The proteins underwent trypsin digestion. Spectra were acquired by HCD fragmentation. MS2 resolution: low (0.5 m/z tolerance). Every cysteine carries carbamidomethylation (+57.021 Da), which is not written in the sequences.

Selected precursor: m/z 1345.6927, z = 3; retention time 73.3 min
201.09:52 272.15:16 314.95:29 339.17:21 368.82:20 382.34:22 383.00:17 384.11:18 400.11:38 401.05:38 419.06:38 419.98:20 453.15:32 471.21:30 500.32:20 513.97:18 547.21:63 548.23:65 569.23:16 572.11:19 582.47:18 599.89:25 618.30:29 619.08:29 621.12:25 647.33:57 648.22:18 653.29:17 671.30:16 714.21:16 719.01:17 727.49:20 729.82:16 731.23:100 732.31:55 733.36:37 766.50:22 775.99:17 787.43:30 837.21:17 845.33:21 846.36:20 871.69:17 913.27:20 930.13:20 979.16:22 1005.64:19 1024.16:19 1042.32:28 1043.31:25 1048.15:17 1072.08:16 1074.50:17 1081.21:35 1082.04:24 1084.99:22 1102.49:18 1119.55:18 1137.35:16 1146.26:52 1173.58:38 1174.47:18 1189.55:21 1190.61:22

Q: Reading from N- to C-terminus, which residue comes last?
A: Arginine, written R.

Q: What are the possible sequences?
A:
#1 TVAQAEALEEILEEYGKPIDYVINIEVDKDVLMER, 99%

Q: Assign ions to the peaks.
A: 548.23 [y4], 647.33 [y5], 201.09 [b2], 1146.26 [y29^3], 1173.58 [y20^2], 400.11 [b4], 1081.21 [y18^2], 453.15 [b5-H2O], 787.43 [y13^2], 471.21 [b5], 913.27 [b9], 648.22 [y5 M+1], 837.21 [y21^3 or y14^2], 653.29 [b7-H2O], 272.15 [b3], 671.30 [b7]

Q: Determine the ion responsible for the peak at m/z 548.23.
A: It is y4 at m/z 548.23: the last 4 residues (LMER), charge 1+.